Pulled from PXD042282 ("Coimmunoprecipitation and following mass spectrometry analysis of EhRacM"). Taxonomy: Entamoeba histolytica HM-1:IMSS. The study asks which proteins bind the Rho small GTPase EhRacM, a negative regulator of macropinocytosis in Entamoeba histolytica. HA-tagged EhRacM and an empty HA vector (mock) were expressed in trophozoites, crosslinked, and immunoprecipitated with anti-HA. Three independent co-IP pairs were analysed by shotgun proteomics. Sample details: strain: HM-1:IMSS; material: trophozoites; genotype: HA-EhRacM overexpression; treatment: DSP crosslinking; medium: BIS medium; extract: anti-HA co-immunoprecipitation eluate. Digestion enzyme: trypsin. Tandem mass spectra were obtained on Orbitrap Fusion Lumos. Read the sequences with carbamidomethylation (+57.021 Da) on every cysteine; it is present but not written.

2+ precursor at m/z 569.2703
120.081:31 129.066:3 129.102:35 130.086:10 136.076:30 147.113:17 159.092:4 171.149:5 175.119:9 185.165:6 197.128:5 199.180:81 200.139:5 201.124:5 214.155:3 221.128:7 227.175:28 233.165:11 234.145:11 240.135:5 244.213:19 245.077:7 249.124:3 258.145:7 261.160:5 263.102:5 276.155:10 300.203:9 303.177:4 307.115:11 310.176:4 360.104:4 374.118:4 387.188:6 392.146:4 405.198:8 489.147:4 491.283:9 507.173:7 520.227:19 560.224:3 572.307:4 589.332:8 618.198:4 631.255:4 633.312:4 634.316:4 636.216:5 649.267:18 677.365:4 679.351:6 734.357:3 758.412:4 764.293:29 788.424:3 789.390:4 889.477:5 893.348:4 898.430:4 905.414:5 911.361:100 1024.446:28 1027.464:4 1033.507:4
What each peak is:
147.113,y1+ +K
276.155,y2+ +E
405.198,y3+ +E
520.227,y4+ +D
649.267,y5+ +E
764.293,y6+ +D
911.361,y7+ +F
1024.446,y8+ +L
227.175,b2+ +IL
129.102,y1-H2O+
130.086,y1-NH3+
258.145,y2-H2O+
387.188,y3-H2O+
631.255,y5-H2O+
893.348,y7-H2O+
199.180,a2+
233.165,internal LF-CO
245.077,internal DE
261.160,internal LF
263.102,internal FD
360.104,internal DED
374.118,internal EDE
392.146,internal FDE
489.147,internal DEDE
507.173,internal FDED
120.081,immonium F
Plausible peptides:
* ILFDEDEEK 0.99
Monoisotopic mass: 1136.5237 Da; Precursor mass error: +2.0 ppm; Matched intensity: 67%; Cleavages seen: 8 of 8; Protein match: Coatomer subunit delta (EHI_126990, A0A8U0WP69); Protein positions: 237-245; Species: Entamoeba histolytica; Neutral mass: 1136.526 Da; Order not fixed by the main ion series: none